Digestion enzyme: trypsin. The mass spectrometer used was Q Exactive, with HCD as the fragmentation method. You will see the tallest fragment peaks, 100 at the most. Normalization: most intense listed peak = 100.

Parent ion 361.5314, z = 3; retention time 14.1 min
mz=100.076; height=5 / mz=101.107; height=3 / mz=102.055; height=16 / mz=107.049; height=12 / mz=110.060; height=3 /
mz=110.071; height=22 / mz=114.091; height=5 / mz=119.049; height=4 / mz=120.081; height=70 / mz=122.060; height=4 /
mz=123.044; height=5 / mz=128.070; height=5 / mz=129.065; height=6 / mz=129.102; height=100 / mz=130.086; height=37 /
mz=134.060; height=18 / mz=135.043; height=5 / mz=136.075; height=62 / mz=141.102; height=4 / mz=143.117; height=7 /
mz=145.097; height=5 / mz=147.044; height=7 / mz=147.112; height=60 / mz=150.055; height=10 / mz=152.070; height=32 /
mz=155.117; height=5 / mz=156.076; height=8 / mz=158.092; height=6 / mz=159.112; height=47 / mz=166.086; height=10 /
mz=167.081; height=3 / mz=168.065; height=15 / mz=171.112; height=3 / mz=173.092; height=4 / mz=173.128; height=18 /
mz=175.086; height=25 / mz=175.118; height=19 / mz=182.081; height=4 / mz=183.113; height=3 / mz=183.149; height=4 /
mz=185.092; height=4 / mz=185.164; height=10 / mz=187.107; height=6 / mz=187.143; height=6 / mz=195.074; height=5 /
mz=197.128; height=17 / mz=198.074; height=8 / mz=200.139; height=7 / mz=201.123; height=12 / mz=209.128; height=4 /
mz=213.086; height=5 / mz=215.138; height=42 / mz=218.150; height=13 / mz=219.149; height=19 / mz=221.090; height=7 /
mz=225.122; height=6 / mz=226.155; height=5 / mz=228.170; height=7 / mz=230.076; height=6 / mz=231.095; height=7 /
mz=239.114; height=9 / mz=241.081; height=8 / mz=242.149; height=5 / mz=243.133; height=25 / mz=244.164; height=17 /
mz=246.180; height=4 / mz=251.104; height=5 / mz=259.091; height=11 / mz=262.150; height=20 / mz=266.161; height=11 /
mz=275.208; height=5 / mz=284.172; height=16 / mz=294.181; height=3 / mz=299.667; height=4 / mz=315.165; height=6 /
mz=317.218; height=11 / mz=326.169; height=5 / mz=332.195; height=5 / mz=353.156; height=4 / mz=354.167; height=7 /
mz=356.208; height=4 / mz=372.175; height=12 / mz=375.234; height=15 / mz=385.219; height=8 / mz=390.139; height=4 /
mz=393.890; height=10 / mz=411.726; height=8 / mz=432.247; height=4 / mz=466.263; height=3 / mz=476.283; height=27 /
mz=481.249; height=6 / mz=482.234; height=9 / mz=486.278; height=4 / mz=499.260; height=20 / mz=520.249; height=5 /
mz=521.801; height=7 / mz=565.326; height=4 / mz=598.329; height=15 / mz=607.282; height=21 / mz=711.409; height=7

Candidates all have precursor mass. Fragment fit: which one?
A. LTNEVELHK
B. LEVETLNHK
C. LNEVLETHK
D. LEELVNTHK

Result: D, LEELVNTHK.

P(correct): 0.99
Peak labels: immonium K at 101.107, immonium E at 102.055, immonium H at 110.071, y1-H2O at 129.102, y1-NH3 at 130.086, y1 at 147.112, a2 at 215.138, b2-H2O at 225.122, b2 at 243.133, y2-H2O at 266.161, y2 at 284.172, y5(2+) at 299.667, internal-VNT at 315.165, internal-NTH at 353.156, b3-H2O at 354.167, y6(2+) at 356.208, b3 at 372.175, y3 at 385.219, y7-H2O(2+) at 411.726, y4-H2O at 481.249, y4-NH3 at 482.234, y4 at 499.260, y5 at 598.329, y6 at 711.409